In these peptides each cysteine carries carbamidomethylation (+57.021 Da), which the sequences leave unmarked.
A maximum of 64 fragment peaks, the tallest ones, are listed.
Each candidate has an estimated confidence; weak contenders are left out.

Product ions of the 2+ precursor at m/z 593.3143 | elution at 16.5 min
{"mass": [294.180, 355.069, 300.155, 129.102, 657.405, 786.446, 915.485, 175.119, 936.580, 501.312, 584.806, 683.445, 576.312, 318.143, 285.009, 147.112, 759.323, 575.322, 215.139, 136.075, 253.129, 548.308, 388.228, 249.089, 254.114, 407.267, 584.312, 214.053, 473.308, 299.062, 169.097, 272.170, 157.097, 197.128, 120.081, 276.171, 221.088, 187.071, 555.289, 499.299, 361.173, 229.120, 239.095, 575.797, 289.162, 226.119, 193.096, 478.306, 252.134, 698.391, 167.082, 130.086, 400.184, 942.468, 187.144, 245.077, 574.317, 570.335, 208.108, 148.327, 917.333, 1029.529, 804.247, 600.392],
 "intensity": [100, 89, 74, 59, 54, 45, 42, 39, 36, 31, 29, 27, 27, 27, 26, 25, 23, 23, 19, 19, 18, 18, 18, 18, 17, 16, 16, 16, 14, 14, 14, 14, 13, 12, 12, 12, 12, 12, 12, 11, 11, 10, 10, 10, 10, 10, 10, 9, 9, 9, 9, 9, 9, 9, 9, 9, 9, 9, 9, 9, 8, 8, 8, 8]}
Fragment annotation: y1 +R at 175.119; y2 +N at 289.162; y3 +V at 388.228; y4 +I at 501.312; y6 +GV at 657.405; y7 +E at 786.446; y8 +E at 915.485; y9 +N at 1029.529; b1 +(+27.99)-K at 157.097; b3 +NE at 400.184; b2-H2O at 253.129; b2-NH3 at 254.114; a1 at 129.102; precursor-H2O²⁺ at 584.312; precursor-NH3²⁺ at 584.806
Call: (+27.99)-KNEEGVIVNR
Conf.: 85%
Modified residues: formylation on the N-terminus; Formula: C49H84N16O18; Monoisotopic mass: 1184.6150 Da; Precursor error: -0.8 ppm; Explained intensity: 31%; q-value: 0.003; Precursor neutral mass: 1184.614 Da; Order not shown by the fragments: G5-V6

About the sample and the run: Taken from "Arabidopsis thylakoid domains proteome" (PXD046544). In terms of species, the sample is from Arabidopsis thaliana. Thylakoids from rosettes solubilised with digitonin, fractions pelleted by differential centrifugation; short SDS-PAGE, in-gel trypsin digestion; C18 nanoLC 60 min gradient, Q Exactive HF data-dependent MS/MS, iRT peptides spiked. Experimental condition: strain: Col-0; genotype: wild type; material: thylakoid stroma lamellae fraction. Proteolytic enzyme: trypsin. Fragmentation was carried out by HCD.